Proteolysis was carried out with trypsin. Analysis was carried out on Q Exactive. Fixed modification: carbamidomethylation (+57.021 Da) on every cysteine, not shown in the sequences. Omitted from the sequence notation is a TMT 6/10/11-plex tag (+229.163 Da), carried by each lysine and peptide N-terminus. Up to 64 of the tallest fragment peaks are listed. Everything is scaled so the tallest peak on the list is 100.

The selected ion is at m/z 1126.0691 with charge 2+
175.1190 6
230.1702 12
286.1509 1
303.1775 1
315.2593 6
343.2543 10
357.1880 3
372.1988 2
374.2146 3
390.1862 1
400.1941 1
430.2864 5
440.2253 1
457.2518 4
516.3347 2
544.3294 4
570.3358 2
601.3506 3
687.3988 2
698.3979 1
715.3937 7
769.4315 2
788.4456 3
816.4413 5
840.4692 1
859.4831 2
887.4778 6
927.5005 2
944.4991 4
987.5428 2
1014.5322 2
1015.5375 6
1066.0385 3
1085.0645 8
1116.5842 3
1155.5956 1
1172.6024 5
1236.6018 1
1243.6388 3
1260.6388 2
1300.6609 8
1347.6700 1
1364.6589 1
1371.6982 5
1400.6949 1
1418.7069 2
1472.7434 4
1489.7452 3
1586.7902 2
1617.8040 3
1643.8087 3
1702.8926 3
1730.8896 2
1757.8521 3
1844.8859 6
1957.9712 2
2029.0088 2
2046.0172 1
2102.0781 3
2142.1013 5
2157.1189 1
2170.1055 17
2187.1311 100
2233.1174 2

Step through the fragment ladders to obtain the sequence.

The 2+ precursor ion, m/z 1126.0691, has neutral mass 2250.124 Da.

In the y series, reading runs from the C-terminus and begins at water plus a proton (19.018):
y1 175.1190: +156.1012 = R
y2 303.1775: +128.0585 = Q
y3 374.2146: +71.0371 = A
y(n) 1236.6018: +862.3872 = a gap of unknown composition
y(n) 1364.6589: +128.0571 = a gap that may be Q, or A + G (this step gives no order)
The whole peptide (MH+) lies 886.47 above the last y ion, matching a gap of unknown composition

b series, N-terminal residue first, counted from a proton (1.007):
b1 343.2543: +342.2470 = L/I with the terminal +229.16
b2 430.2864: +87.0321 = S
b3 544.3294: +114.0430 = N
b4 601.3506: +57.0212 = G
b5 715.3937: +114.0431 = N
b6 816.4413: +101.0476 = T
b7 887.4778: +71.0365 = A
b8 944.4991: +57.0213 = G
b9 1015.5375: +71.0384 = A
b10 1116.5842: +101.0467 = T
b12 1260.6388: +144.0546 = a gap that may be G + S (this step gives no order)
b13 1347.6700: +87.0312 = S
b14 1418.7069: +71.0369 = A
b15 1489.7452: +71.0383 = A
b16 1617.8040: +128.0588 = Q
b17 1730.8896: +113.0856 = L/I

Joining the ladders at b 1730.8896 and y 374.2146: 147.03 = M(+15.99)

Together the steps give LSNGNTAGAT[144.0546]SAAQLM[Oxidation]AQR, with each open stretch written as its mass. L = Leu or Ile.

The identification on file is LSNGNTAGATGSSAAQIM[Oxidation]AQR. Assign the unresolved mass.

144.0546 Da is GS, whose residues add up to 144.053.
The whole peptide comes to 2250.123 Da, against 2250.124 measured.

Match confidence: confident
Assigned peaks: 175.1190 = y_1 | 303.1775 = y_2 | 374.2146 = y_3 | 1236.6018 = y_12 | 1364.6589 = y_14 | 343.2543 = b_1 | 430.2864 = b_2 | 544.3294 = b_3 | 601.3506 = b_4 | 715.3937 = b_5 | 816.4413 = b_6 | 887.4778 = b_7 | 944.4991 = b_8 | 1015.5375 = b_9 | 1116.5842 = b_10 | 1260.6388 = b_12 | 1347.6700 = b_13 | 1418.7069 = b_14 | 1489.7452 = b_15 | 1617.8040 = b_16 | 1730.8896 = b_17 | 286.1509 = y_2-NH3 | 357.1880 = y_3-NH3 | 457.2518 = y_4-CH4SO | 570.3358 = y_5-CH4SO | 698.3979 = y_6-CH4SO | 769.4315 = y_7-CH4SO | 840.4692 = y_8-CH4SO | 927.5005 = y_9-CH4SO | 1014.5322 = y_10-CH4SO | 1172.6024 = y_12-CH4SO | 1243.6388 = y_13-CH4SO | 1300.6609 = y_14-CH4SO | 1371.6982 = y_15-CH4SO | 1472.7434 = y_16-CH4SO | 1586.7902 = y_17-CH4SO | 1643.8087 = y_18-CH4SO | 1757.8521 = y_19-CH4SO | 1844.8859 = y_20-CH4SO | 1155.5956 = b_11-H2O | 1400.6949 = b_14-H2O | 315.2593 = a_1 | 516.3347 = a_3 | 687.3988 = a_5 | 788.4456 = a_6 | 859.4831 = a_7 | 987.5428 = a_9 | 1702.8926 = a_17 | 230.1702 = cleaved tag